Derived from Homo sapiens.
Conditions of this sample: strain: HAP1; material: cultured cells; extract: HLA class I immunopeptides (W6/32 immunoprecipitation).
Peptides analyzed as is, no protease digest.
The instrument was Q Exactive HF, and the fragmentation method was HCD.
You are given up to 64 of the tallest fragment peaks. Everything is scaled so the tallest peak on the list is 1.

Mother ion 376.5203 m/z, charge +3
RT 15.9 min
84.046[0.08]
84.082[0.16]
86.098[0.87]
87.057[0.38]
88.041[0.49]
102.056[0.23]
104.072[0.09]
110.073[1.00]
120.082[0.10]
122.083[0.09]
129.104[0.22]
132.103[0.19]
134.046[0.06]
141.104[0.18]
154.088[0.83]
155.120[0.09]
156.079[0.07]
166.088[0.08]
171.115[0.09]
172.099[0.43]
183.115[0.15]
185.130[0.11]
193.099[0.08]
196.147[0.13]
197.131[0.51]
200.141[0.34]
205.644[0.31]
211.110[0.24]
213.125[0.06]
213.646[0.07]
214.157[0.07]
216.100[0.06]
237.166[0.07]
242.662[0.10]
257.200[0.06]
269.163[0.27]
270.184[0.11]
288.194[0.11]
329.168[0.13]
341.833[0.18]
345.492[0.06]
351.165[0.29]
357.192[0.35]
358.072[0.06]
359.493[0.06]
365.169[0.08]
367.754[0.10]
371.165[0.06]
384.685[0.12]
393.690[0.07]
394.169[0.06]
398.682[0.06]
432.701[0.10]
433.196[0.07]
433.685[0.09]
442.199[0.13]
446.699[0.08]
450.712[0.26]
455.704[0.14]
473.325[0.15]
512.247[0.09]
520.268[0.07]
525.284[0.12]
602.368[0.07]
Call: NLNEHNHHL
Probability correct: 99%
Molecular formula: C47H70N18O15 | Calculated mass: 1126.5268 Da | Precursor mass error: +10.9 ppm | Explained intensity: 38% | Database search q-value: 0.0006 | Protein match: C-terminal-binding protein 2 (CTBP2, P56545) | Residues: 244-252 | Residues the ladder does not order: N1-L2, N6-H7
Peaks accounted for: y1 at 132.103, y2 at 269.163, y4 at 520.268, y5^2+ at 329.168, y6^2+ at 393.690, y7^2+ at 450.712, y6-18^2+ at 384.685, y7-17^2+ at 442.199, b2-17 at 211.110, a1 at 87.057, a2 at 200.141, immonium E-18 at 84.046, immonium L/I at 86.098, immonium E at 102.056, immonium H at 110.073
Probably mixed in: REAPAEGKRL, 3+, precursor 376.22. Ions: b3 at 357.192, y4 at 473.325, b5 at 525.284, y5 at 602.368